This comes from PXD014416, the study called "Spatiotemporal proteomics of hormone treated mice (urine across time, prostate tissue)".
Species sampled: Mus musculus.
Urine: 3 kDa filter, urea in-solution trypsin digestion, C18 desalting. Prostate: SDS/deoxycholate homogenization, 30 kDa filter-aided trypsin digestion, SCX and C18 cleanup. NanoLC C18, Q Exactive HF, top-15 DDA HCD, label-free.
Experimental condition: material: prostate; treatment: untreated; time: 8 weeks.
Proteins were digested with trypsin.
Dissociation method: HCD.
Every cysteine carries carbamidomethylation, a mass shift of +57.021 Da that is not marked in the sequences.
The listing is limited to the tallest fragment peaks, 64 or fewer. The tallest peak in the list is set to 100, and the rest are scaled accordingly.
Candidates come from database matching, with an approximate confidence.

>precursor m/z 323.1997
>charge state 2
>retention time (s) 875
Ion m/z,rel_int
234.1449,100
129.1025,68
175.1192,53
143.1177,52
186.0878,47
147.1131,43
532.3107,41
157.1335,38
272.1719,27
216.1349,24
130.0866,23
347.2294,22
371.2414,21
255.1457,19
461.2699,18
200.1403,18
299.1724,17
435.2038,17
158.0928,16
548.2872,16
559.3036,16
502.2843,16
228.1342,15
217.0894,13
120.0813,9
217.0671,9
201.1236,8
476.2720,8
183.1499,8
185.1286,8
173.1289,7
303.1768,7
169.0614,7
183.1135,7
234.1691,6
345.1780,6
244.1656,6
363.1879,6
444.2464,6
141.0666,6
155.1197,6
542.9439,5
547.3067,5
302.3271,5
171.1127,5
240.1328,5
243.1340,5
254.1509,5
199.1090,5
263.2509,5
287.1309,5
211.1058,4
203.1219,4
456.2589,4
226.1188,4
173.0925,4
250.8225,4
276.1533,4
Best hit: LGAGISK
Reliability: 80%
Other candidates: LAGSGLK 10%
More than one peptide fits the precursor and some of the fragments.
Peaks accounted for for the leading candidate: 147.1131 y1; 234.1449 y2; 347.2294 y3; 532.3107 y6; 171.1127 b2; 299.1724 b4; 129.1025 y1-H2O; 130.0866 y1-NH3; 216.1349 y2-H2O; 143.1177 a2; 186.0878 int. GAG